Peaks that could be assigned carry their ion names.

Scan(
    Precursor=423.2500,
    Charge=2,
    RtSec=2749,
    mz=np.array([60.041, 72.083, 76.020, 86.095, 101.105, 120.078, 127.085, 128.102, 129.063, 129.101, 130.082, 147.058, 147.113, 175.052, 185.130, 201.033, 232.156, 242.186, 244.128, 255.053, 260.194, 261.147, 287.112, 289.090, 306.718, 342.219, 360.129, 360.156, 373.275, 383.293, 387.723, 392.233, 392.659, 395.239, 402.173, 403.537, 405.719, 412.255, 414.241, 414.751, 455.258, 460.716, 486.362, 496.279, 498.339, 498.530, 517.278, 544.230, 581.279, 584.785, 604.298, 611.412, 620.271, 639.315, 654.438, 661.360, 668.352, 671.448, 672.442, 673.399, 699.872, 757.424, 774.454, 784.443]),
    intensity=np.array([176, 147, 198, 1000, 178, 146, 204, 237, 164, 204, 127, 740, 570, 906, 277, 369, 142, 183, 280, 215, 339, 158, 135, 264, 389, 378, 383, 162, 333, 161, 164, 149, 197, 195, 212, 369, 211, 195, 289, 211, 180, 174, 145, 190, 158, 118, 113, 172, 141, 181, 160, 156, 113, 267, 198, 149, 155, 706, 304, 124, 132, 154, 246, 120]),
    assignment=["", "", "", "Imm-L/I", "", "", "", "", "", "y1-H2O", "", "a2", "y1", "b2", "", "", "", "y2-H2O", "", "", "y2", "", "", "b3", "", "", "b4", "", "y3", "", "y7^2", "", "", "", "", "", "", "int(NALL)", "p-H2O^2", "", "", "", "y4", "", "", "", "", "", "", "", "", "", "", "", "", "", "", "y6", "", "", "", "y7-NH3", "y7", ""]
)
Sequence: ACNALLLK
Est. probability: 99%
Competing matches: none
PTMs: none; Chemical formula: C37H68N10O10S; Precursor error: +1.6 ppm; Matched intensity: 43%; Cleavages seen: 7 of 7; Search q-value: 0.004; Residues the ladder does not order: none

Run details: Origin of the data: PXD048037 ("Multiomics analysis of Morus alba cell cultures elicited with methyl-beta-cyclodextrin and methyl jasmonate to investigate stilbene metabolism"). The material is from Morus alba. Conditions of this sample: material: suspension culture cells; extract: total protein, phenol extraction, tryptic digest. Protease used: trypsin. Instrument: 6550 iFunnel Q-TOF LC/MS (fragmentation by CID).